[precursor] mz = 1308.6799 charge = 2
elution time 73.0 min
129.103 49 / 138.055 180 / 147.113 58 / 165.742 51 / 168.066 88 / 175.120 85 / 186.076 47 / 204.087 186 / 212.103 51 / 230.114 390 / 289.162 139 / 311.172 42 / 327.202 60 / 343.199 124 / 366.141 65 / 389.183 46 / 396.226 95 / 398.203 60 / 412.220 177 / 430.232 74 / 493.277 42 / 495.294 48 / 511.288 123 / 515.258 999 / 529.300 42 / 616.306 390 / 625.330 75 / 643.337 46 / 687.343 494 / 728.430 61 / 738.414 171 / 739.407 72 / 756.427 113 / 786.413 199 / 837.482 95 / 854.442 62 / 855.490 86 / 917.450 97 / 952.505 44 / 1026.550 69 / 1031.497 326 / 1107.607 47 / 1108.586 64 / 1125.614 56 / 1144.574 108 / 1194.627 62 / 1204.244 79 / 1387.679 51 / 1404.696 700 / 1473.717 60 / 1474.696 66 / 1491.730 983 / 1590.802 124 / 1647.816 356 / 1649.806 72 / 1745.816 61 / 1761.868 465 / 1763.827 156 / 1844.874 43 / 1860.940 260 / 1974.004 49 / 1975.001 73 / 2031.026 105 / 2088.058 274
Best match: TQLSVGGLVNGVSPYINMVATPENR
How sure: very high
Mods: none
Elemental formula: C113H186N32O37S
Error: +2.9 ppm
Residues the ladder does not order: T1-Q2, P14-Y15, P22-E23
Peaks accounted for: 175.120 [y1], 212.103 [b2-H2O], 230.114 [b2], 289.162 [y2], 327.202 [internal LVN], 343.199 [b3], 412.220 [b4-H2O], 430.232 [b4], 511.288 [b5-H2O], 515.258 [y4], 529.300 [b5], 616.306 [y5], 625.330 [b7-H2O], 643.337 [b7], 687.343 [y6], 728.430 [a8], 738.414 [b8-H2O], 739.407 [b8-NH3], 756.427 [b8], 786.413 [y7], 837.482 [b9-H2O], 855.490 [b9], 917.450 [y8], 952.505 [b10-NH3], 1026.550 [b11], 1031.497 [y9], 1107.607 [b12-H2O], 1108.586 [b12-NH3], 1125.614 [b12], 1144.574 [y10], 1387.679 [y12-NH3], 1404.696 [y12], 1473.717 [y13-H2O], 1474.696 [y13-NH3], 1491.730 [y13], 1590.802 [y14], 1647.816 [y15], 1761.868 [y16], 1860.940 [y17], 1974.004 [y18], 1975.001 [y18 M+1], 2031.026 [y19], 2088.058 [y20]

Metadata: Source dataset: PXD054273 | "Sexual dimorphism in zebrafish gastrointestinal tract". Species sampled: Danio rerio. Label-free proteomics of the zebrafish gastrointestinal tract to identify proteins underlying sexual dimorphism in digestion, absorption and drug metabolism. The sample: material: gastrointestinal tract. Proteins were subjected to digestion with trypsin. For these measurements the instrument was Q Exactive HF and fragmentation was done by HCD.